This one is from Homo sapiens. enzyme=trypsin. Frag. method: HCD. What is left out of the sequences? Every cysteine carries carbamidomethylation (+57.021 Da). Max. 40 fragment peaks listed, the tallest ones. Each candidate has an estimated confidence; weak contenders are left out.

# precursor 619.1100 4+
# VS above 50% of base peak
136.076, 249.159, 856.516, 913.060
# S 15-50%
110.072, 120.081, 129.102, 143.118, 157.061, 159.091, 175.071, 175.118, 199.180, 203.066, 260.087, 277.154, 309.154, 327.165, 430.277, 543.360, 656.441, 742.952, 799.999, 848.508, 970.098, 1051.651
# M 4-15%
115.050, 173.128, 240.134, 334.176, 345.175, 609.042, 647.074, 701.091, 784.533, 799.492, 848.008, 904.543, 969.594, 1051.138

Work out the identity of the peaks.
175.118 is y(1) +R, 430.277 is y(4) +LAA, 543.360 is y(5) +L, 656.441 is y(6) +L, 784.533 is y(7) +K, 742.952 is y(12)++, 799.492 is y(13)++ +L, 856.516 is y(14)++ +N, 913.060 is y(15)++ +I, 609.042 is y(15)+++, 969.594 is y(16)++ +I, 1051.138 is y(17)++ +Y, 701.091 is y(17)+++, 203.066 is b(2) +SD, 260.087 is b(3) +G, 848.008 is y(14)-NH3++, 904.543 is y(15)-NH3++, 175.071 is a(2), 249.159 is internal-IY-CO, 277.154 is internal-IY, 334.176 is internal-GIY, 136.076 is imm Y, 159.091 is imm W, 799.999 is y(13)++ M+1, 848.508 is y(14)-NH3++ M+1, 970.098 is y(16)++ M+1

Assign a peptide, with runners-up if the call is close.
SDGIYIINLKRTWEKLLLAAR
How sure: 0.99